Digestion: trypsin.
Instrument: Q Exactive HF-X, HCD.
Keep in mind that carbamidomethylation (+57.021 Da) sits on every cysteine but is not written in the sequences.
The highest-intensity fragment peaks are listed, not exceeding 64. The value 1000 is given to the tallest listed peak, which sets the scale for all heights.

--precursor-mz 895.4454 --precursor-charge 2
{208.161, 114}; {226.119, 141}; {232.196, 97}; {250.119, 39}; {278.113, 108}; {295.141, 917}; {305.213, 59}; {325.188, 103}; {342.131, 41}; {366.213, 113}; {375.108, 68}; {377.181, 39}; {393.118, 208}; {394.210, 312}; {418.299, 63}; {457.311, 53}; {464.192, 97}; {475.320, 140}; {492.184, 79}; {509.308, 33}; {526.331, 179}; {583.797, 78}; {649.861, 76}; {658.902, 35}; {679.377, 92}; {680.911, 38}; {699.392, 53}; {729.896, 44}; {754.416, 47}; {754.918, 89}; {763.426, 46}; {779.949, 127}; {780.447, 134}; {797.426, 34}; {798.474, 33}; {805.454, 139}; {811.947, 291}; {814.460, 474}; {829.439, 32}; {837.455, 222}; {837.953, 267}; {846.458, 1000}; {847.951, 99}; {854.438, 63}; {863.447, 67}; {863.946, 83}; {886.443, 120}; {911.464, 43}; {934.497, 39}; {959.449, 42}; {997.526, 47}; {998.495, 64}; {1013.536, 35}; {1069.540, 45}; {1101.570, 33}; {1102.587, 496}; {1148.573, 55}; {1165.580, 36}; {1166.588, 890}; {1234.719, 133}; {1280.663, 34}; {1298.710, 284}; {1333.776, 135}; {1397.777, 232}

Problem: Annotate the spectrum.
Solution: y2 +GK[Label:2H(4)] 208.16; y4 +PL 418.30; y5 +G 475.32; y7 +GM[Oxidation] 679.38; y9 +TM 911.46; y10 +S 998.50; y11 +A 1069.54; y12 +P 1166.59; y12(2+) 583.80; y13 +K[Label:2H(4)] 1298.71; y13(2+) 649.86; y14 +V 1397.78; y14(2+) 699.39; y15(2+) +Q 763.43; y16(2+) +P 811.95; b3 +S[Phospho]PQ 393.12; b4 +V 492.18; y10-CH4SO 934.50; y12-CH4SO 1102.59; y12-H2O 1148.57; y14-CH4SO 1333.78; y15-H2O(2+) 754.42; y15-NH3(2+) 754.92; y16-CH4SO(2+) 779.95; b3-H3PO4 295.14; b3-H2O 375.11; b4-H3PO4 394.21; b5-H3PO4 526.33; b10-H3PO4 1013.54; a4 464.19; parent-H3PO4(2+) 846.46; parent-CH4SO(2+) 863.45; parent-H2O(2+) 886.44; internal PQ 226.12; internal VK[Label:2H(4)] 232.20; internal PQV 325.19; internal PQVK[Label:2H(4)] 457.31; y16-CH4SO(2+) isotope 780.45; parent-CH4SO(2+) isotope 863.95

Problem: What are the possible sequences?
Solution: S[Phospho]PQVK[Label:2H(4)]PASTMGM[Oxidation]GPLGK[Label:2H(4)]
Certainty: almost certain

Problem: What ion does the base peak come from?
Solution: The m/z 846.458 peak is parent-H3PO4(2+), meaning the whole peptide after loss of phosphoric acid.

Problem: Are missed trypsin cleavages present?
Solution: No missed cleavages.

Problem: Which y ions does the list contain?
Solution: y2, y4, y5, y7, y9, y10, y11, y12, y13, y14, y15 and y16.

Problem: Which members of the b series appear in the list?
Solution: b3 and b4.